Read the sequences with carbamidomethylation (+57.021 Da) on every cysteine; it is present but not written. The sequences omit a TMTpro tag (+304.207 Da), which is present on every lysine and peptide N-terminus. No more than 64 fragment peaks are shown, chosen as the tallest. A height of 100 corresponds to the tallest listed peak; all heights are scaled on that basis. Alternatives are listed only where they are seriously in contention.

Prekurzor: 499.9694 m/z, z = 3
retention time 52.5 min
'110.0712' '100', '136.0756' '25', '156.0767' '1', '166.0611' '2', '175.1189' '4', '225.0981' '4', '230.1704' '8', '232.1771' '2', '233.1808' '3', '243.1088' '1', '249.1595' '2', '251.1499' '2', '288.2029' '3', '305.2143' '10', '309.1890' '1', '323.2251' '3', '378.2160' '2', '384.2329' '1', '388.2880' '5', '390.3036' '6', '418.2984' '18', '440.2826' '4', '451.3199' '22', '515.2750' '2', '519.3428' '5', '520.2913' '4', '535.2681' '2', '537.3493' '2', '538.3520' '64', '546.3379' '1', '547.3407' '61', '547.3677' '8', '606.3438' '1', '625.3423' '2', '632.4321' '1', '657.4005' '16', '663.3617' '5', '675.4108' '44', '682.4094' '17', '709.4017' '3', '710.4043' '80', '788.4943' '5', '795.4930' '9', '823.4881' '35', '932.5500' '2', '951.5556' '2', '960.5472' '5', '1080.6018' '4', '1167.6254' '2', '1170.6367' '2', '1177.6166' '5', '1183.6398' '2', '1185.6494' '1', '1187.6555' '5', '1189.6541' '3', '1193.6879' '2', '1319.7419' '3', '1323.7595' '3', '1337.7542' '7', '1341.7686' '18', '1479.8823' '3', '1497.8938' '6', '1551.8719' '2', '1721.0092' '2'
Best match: IEYIHSK (moderate, 80%); or IEYLHSK (very weak, 15%)
Peak annotations for the leading candidate: 110.0712 imm H; 136.0756 imm Y; 225.0981 int HS; 251.1499 int IH; 305.2143 intact tag; 390.3036 a1; 418.2984 b1; 451.3199 y1; 519.3428 a2; 538.3520 y2; 547.3407 b2; 657.4005 y3-H2O; 675.4108 y3; 682.4094 a3; 710.4043 b3; 788.4943 y4; 795.4930 a4; 823.4881 b4; 932.5500 a5; 951.5556 y5; 960.5472 b5; 1080.6018 y6; 1497.8938 prec

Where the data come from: The sample originates from Rattus norvegicus. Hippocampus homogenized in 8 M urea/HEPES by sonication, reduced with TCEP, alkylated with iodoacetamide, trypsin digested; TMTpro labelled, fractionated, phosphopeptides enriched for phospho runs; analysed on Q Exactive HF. The sample: material: hippocampus; time: young adult (8 weeks old at start); tmt mix: ethanol gavage and water gavage rats; fraction: 8. Proteolytic enzyme: trypsin. Instrument | Q Exactive HF.